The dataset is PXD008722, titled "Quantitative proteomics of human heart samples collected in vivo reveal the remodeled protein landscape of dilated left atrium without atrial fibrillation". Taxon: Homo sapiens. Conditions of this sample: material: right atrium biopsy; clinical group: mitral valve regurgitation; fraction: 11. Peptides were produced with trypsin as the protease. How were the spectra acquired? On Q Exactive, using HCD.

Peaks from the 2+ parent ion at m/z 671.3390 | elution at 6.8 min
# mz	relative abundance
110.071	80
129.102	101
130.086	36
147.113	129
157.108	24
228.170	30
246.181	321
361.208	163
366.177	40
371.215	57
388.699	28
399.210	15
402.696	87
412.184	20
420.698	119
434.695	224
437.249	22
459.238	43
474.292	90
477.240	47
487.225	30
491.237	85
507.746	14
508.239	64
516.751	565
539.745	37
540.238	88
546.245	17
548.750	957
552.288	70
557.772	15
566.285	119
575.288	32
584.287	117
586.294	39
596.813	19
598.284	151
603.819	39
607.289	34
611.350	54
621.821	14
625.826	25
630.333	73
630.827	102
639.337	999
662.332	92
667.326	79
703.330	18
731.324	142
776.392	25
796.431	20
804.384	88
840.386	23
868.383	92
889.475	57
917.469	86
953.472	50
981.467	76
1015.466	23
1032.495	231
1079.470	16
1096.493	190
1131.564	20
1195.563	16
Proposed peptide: RQNM[Oxidation]GQHLDVK 99%
Modifications: oxidation on M4
Formula: C54H92N20O18S
Precursor error: +1.1 ppm
Matched intensity: 74%
Cleavages seen: 7 of 10
From protein: Plasma membrane calcium-transporting ATPase 4 (ATP2B4, P23634)
Position in protein: 1122-1132
Observed mass: 1340.663 Da
Order not fixed by the main ion series: R1-N3, G5-Q6
Matched peaks: [(110.07, "Imm-H"), (129.10, "y(1)-H2O"), (130.09, "y(1)-NH3"), (147.11, "y(1)"), (228.17, "y(2)-H2O"), (246.18, "y(2)"), (361.21, "y(3)"), (366.18, "int. HLD"), (371.22, "a(3)"), (399.21, "b(3)"), (434.70, "b(7)++"), (474.29, "y(4)"), (491.24, "b(8)++"), (539.75, "b(9)-H2O++"), (540.24, "b(9)-NH3++"), (546.25, "b(4)"), (548.75, "b(9)++"), (584.29, "y(10)-H2O++"), (598.28, "b(10)++"), (611.35, "y(5)"), (639.34, "prec-CH4SO++"), (662.33, "prec-H2O++"), (667.33, "b(6)-CH4SO"), (703.33, "a(6)"), (731.32, "b(6)"), (796.43, "y(7)"), (804.38, "b(7)-CH4SO"), (840.39, "a(7)"), (868.38, "b(7)"), (917.47, "b(8)-CH4SO"), (953.47, "a(8)"), (981.47, "b(8)"), (1032.50, "b(9)-CH4SO"), (1079.47, "b(9)-NH3"), (1096.49, "b(9)"), (1131.56, "b(10)-CH4SO"), (1195.56, "b(10)")]